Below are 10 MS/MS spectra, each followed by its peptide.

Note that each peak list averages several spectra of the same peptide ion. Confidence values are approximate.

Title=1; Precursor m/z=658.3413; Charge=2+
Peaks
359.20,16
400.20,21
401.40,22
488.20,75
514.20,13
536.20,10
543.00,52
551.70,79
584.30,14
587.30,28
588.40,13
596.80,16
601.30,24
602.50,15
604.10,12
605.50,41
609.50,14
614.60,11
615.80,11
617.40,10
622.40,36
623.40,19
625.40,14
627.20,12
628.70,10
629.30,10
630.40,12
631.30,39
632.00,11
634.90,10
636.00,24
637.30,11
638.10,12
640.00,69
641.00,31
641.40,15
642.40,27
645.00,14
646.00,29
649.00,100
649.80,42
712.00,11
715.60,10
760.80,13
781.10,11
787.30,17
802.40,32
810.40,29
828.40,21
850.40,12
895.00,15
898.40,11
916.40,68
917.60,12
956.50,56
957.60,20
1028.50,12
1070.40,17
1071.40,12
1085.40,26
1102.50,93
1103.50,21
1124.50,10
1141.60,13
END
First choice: NVWNSQGEILR
Match probability: 0.99
Chemical formula: C57H90N18O18
Interpreted peaks: 400.20 -> b3; 401.40 -> y3; 514.20 -> b4; 551.70 -> y9++; 587.30 -> y5; 588.40 -> y5 isotope; 601.30 -> b5 or y10++; 649.00 -> prec-H2O++; 802.40 -> y7; 898.40 -> y8-H2O or b8-NH3; 916.40 -> y8; 917.60 -> y8 isotope; 1028.50 -> b9; 1102.50 -> y9; 1103.50 -> y9 isotope; 1124.50 -> b10-NH3; 1141.60 -> b10

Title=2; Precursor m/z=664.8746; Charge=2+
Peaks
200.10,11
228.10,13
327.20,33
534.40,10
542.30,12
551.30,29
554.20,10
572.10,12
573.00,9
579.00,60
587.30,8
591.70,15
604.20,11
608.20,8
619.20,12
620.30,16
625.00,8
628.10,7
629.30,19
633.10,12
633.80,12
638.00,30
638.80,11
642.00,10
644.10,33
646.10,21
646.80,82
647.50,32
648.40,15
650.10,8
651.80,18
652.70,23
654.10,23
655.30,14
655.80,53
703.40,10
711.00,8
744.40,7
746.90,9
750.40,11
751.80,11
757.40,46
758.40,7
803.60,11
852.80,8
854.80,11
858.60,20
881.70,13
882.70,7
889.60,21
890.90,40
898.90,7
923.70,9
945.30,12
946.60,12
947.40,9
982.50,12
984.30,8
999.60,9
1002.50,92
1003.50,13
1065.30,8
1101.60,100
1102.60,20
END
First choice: NIVGSTPVDVLSK
Match probability: 0.99
Chemical formula: C58H101N15O20
Interpreted peaks: 200.10 -> a2; 228.10 -> b2; 327.20 -> b3; 551.30 -> y11++; 554.20 -> b6-H2O; 655.80 -> prec-H2O++; 750.40 -> b8-H2O; 757.40 -> y7; 758.40 -> y7 isotope; 858.60 -> y8; 982.50 -> b10; 1002.50 -> y10; 1003.50 -> y10 isotope; 1101.60 -> y11; 1102.60 -> y11 isotope

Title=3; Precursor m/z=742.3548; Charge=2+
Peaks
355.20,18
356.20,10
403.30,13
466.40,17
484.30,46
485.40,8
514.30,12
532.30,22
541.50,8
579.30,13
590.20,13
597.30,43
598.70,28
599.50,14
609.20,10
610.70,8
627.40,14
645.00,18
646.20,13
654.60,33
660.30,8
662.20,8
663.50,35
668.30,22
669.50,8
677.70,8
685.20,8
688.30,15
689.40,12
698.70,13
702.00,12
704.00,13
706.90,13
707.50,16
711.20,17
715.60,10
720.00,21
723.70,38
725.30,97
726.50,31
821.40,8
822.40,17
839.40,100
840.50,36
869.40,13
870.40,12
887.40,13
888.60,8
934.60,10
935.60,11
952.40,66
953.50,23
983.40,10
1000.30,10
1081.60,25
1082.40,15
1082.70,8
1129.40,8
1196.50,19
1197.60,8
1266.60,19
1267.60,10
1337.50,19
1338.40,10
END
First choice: SAEDELNGAIEHAK
Match probability: 0.99
Chemical formula: C61H98N18O25
Interpreted peaks: 355.20 -> y3; 403.30 -> b4; 484.30 -> y4; 485.40 -> y4 isotope; 532.30 -> b5; 541.50 -> y10++; 579.30 -> y5-H2O; 597.30 -> y5; 598.70 -> y11++; 645.00 -> b6; 663.50 -> y12++; 668.30 -> y6; 725.30 -> y7; 821.40 -> y8-H2O; 822.40 -> y8-NH3; 839.40 -> y8; 840.50 -> y8 isotope; 869.40 -> b9-H2O; 887.40 -> b9; 888.60 -> b9 isotope; 952.40 -> y9; 953.50 -> y9 isotope; 983.40 -> b10-NH3; 1000.30 -> b10; 1081.60 -> y10; 1082.40 -> y10 isotope; 1129.40 -> b11; 1196.50 -> y11; 1197.60 -> y11 isotope; 1266.60 -> b12; 1267.60 -> b12 isotope; 1337.50 -> b13; 1338.40 -> b13 isotope

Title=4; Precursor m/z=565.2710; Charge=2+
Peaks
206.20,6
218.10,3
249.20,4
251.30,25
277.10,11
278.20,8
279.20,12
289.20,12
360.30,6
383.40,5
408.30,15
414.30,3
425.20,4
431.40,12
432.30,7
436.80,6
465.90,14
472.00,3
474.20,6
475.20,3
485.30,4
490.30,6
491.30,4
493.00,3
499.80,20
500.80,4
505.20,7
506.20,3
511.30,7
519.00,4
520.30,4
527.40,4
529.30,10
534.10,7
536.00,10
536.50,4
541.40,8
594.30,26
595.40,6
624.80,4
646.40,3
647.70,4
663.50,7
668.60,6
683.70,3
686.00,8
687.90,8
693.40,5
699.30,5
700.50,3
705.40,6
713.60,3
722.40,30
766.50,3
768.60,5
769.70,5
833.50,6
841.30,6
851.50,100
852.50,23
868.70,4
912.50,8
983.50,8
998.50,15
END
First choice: MFEQYAAAAK
Match probability: 0.99
Chemical formula: C51H76N12O15S
Interpreted peaks: 218.10 -> y2; 251.30 -> a2; 279.20 -> b2; 289.20 -> y3; 360.30 -> y4; 408.30 -> b3; 414.30 -> y5-NH3; 431.40 -> y5; 499.80 -> y9++; 536.00 -> b4; 594.30 -> y6; 595.40 -> y6 isotope; 699.30 -> b5; 705.40 -> y7-NH3; 722.40 -> y7; 833.50 -> y8-H2O; 841.30 -> b7; 851.50 -> y8; 852.50 -> y8 isotope; 912.50 -> b8; 983.50 -> b9; 998.50 -> y9

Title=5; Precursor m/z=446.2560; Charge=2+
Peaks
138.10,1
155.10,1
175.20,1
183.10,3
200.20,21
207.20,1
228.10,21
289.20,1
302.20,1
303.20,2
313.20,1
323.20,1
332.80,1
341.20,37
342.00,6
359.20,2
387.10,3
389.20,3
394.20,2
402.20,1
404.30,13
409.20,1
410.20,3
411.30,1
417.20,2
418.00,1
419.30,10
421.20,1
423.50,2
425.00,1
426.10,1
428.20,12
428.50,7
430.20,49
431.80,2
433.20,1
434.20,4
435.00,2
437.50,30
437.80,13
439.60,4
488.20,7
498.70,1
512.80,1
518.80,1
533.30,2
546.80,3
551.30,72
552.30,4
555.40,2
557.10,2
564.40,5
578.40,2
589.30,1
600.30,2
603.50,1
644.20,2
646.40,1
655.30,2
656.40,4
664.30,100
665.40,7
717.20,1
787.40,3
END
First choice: NLLFTQR
Match probability: 0.99
Chemical formula: C40H66N12O11
Interpreted peaks: 200.20 -> a2; 228.10 -> b2; 341.20 -> b3; 387.10 -> y3-NH3; 389.20 -> y6++; 404.30 -> y3; 437.50 -> prec-H2O++; 488.20 -> b4; 551.30 -> y4; 552.30 -> y4 isotope; 664.30 -> y5; 665.40 -> y5 isotope

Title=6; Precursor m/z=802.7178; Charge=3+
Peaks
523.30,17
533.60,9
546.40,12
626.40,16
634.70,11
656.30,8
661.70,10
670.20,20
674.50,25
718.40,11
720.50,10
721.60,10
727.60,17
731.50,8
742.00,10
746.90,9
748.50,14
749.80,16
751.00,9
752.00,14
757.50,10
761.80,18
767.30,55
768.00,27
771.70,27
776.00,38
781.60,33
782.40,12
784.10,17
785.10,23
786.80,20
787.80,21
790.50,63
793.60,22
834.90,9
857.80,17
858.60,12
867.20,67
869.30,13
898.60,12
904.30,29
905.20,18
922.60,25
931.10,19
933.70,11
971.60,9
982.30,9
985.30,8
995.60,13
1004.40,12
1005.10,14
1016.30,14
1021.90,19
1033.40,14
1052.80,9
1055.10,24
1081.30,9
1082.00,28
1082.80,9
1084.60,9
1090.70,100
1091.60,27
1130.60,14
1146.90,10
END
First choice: ILATFQPSLLAAM[Oxidation]ESFM[Oxidation]DNM[Oxidation]K
Match probability: 0.99
Chemical formula: C105H168N24O34S3
Interpreted peaks: 523.30 -> y4; 546.40 -> b5; 626.40 -> y10++; 661.70 -> y11++; 670.20 -> y5; 674.50 -> b6; 718.40 -> y12++; 752.00 -> b14++; 867.20 -> y15++; 904.30 -> y7; 905.20 -> y7 isotope; 931.10 -> y16++; 971.60 -> b9; 1004.40 -> y17++; 1033.40 -> y8; 1055.10 -> y18++; 1084.60 -> b10; 1090.70 -> y19++; 1130.60 -> b20++

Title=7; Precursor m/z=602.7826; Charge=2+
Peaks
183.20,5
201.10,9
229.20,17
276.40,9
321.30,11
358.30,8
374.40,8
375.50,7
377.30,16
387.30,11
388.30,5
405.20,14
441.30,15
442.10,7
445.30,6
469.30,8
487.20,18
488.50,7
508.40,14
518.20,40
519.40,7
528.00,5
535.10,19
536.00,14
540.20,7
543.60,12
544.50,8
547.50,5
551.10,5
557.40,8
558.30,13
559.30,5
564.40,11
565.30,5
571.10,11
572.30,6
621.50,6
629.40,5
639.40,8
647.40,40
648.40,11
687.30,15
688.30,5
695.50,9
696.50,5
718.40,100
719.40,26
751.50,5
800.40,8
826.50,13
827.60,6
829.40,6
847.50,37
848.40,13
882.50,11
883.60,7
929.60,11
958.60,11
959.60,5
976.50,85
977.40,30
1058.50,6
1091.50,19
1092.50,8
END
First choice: LDEEAELEEK
Match probability: 0.99
Chemical formula: C50H81N11O23
Interpreted peaks: 201.10 -> a2; 229.20 -> b2; 358.30 -> b3; 387.30 -> y3-H2O; 405.20 -> y3; 469.30 -> b4-H2O; 487.20 -> b4; 518.20 -> y4; 540.20 -> b5-H2O; 558.30 -> b5; 559.30 -> b5 isotope; 629.40 -> y5-H2O; 647.40 -> y5; 648.40 -> y5 isotope; 687.30 -> b6; 688.30 -> b6 isotope; 718.40 -> y6; 719.40 -> y6 isotope; 800.40 -> b7; 829.40 -> y7-H2O; 847.50 -> y7; 848.40 -> y7 isotope; 976.50 -> y8; 977.40 -> y8 isotope; 1058.50 -> b9; 1091.50 -> y9; 1092.50 -> y9 isotope

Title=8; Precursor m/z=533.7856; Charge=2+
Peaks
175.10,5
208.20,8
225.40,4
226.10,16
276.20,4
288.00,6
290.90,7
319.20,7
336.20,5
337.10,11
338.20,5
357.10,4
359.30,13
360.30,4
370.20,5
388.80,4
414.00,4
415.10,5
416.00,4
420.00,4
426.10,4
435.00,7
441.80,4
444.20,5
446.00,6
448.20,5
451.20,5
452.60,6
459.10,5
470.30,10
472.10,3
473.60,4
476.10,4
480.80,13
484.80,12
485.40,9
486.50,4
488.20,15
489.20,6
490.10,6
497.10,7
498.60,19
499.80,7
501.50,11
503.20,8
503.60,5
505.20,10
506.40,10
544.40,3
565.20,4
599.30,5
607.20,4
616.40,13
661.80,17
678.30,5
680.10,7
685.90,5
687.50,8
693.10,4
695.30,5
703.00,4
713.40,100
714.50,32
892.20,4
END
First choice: Q[Gln->pyro-Glu]NKPQEAIR
Match probability: 0.99
Chemical formula: C45H75N15O15
Interpreted peaks: 175.10 -> y1; 226.10 -> b2; 336.20 -> b3-H2O; 337.10 -> b3-NH3; 359.30 -> y3; 360.30 -> y3 isotope; 451.20 -> b4; 470.30 -> y4-H2O; 488.20 -> y4; 489.20 -> y4 isotope; 599.30 -> y5-NH3; 616.40 -> y5; 695.30 -> y6-H2O; 713.40 -> y6; 714.50 -> y6 isotope

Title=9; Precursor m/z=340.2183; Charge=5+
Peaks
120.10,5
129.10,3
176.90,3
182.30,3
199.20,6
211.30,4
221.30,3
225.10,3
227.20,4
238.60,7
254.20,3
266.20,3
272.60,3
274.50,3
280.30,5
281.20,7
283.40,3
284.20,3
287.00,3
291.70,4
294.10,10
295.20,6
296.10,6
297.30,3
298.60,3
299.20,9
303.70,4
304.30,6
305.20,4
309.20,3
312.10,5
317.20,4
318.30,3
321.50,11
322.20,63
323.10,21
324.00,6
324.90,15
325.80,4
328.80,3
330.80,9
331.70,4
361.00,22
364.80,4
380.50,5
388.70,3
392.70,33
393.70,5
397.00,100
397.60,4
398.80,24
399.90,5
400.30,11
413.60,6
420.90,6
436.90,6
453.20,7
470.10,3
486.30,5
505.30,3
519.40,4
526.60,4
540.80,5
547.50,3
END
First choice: IKVYLAHLIVFPRK
Match probability: 0.99
Chemical formula: C84H137N21O16
Interpreted peaks: 120.10 -> immonium F; 361.00 -> y9+++; 398.80 -> y10+++; 400.30 -> y3

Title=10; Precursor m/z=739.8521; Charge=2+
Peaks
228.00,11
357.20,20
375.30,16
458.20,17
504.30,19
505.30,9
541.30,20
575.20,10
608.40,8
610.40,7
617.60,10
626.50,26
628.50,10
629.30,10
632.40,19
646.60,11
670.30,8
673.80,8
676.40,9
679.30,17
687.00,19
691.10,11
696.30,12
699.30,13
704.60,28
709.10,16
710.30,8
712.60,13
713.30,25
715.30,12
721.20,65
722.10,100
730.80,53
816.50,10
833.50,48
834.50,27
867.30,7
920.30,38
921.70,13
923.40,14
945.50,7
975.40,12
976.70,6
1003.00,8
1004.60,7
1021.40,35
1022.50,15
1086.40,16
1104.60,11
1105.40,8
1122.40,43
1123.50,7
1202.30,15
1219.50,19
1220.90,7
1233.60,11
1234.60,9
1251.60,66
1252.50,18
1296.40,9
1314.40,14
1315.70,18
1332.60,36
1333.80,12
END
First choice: NIETTSSNGAEDIK
Match probability: 0.99
Chemical formula: C59H99N17O27
Interpreted peaks: 228.00 -> b2; 357.20 -> b3; 375.30 -> y3; 458.20 -> b4; 504.30 -> y4; 505.30 -> y4 isotope; 541.30 -> b5-H2O; 575.20 -> y5; 626.50 -> y12++; 632.40 -> y6; 715.30 -> b7-H2O; 730.80 -> prec-H2O++; 833.50 -> y8; 834.50 -> y8 isotope; 920.30 -> y9; 975.40 -> b10; 1004.60 -> y10-NH3; 1021.40 -> y10; 1022.50 -> y10 isotope; 1086.40 -> b11-H2O; 1104.60 -> b11 or y11-H2O; 1122.40 -> y11; 1123.50 -> y11 isotope; 1219.50 -> b12; 1233.60 -> y12-H2O; 1251.60 -> y12; 1252.50 -> y12 isotope; 1332.60 -> b13

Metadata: Source species: Schizosaccharomyces pombe. Spectra were acquired by CID fragmentation. Fragment tolerance: 0.5 m/z.